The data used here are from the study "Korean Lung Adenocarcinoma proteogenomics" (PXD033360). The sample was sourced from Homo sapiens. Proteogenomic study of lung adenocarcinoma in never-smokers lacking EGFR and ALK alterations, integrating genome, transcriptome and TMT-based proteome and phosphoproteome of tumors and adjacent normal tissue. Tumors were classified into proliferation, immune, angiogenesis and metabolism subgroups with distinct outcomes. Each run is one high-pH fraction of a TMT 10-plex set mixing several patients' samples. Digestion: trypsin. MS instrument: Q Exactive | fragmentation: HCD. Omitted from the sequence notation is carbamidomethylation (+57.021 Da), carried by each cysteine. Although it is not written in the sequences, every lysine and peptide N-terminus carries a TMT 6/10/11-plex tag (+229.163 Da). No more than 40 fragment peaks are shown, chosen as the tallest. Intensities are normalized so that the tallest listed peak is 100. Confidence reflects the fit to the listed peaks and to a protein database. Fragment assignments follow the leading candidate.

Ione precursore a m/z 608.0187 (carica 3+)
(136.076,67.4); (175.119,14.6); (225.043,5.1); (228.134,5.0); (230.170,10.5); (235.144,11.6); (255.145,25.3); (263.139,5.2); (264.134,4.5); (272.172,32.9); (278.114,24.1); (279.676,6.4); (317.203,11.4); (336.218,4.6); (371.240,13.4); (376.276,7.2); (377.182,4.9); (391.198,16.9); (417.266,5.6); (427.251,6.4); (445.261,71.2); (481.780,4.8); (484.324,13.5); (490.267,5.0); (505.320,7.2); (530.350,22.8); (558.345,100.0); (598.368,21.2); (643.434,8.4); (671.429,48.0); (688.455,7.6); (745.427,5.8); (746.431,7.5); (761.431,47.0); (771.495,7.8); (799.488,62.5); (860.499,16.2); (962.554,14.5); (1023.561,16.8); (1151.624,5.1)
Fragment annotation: 175.119 y1 +R, 272.172 y2 +P, 371.240 y3 +V, 484.324 y4 +L, 598.368 y5 +N, 761.431 y6 +Y, 860.499 y7 +V, 1023.561 y8 +Y, 1151.624 y9 +Q, 317.203 b1 +S, 445.261 b2 +Q, 558.345 b3 +L, 671.429 b4 +L, 799.488 b5 +Q, 962.554 b6 +Y, 255.145 y2-NH3, 427.251 b2-H2O, 417.266 a2, 530.350 a3, 643.434 a4, 771.495 a5, 228.134 int. NL, 235.144 int. YV-CO, 263.139 int. YV, 278.114 int. YN, 377.182 int. VYN, 391.198 int. QYV, 490.267 int. VYNL, 136.076 Y immonium, 230.170 whole tag
Proposed peptide: SQLLQYVYNLVPR
Estimated probability: 99%
Close rivals: none in contention
Modifications: only the fixed ones
Molecular formula: C82[13C]4H137N20[15N]O22
Calculated mass: 1821.0352 Da
Precursor error: -0.5 ppm
Explained intensity: 92%
Cleavages seen: 12 of 12
Order taken from the database: none